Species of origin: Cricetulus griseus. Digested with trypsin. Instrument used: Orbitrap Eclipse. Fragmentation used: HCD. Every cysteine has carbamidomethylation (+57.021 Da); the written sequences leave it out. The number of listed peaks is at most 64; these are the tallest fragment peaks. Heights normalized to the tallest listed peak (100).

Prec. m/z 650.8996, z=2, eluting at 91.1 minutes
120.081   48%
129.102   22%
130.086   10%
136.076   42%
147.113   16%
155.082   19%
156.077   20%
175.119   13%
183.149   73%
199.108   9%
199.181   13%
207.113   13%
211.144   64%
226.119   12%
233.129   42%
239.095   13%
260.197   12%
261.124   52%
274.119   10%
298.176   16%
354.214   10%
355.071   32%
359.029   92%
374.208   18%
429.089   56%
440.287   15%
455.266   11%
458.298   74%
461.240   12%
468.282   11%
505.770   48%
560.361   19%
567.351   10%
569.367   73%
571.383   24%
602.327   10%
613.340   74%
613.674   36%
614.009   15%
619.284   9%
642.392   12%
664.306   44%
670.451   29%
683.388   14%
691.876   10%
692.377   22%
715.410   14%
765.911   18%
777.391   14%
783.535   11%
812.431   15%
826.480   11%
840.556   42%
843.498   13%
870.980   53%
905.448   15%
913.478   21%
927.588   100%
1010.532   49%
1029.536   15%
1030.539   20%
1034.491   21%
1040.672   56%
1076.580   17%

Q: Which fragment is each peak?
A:
  147.113 y1 +K
  260.197 y2 +L
  458.298 y4 +PT
  571.383 y5 +L
  670.451 y6 +V
  783.535 y7 +L
  840.556 y8 +G
  927.588 y9 +S
  1040.672 y10 +L
  569.367 y11++ +P
  261.124 b2 +YP
  374.208 b3 +L
  461.240 b4 +S
  843.498 b8
  129.102 y1-H2O
  130.086 y1-NH3
  440.287 y4-H2O
  560.361 y11-H2O++
  613.340 b6-H2O
  233.129 a2
  183.149 PL-CO internal
  199.108 PT internal
  211.144 PL internal
  298.176 PLS internal
  468.282 PLSGL internal
  567.351 PLSGLV internal
  136.076 immonium Y

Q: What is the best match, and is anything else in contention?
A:
* YPLSGLVLPTLK: 99%

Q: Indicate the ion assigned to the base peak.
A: m/z 927.588 represents y9, namely the last 9 residues (SGLVLPTLK), charge 1+.

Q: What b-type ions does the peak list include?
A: b2, b3, b4 and b8.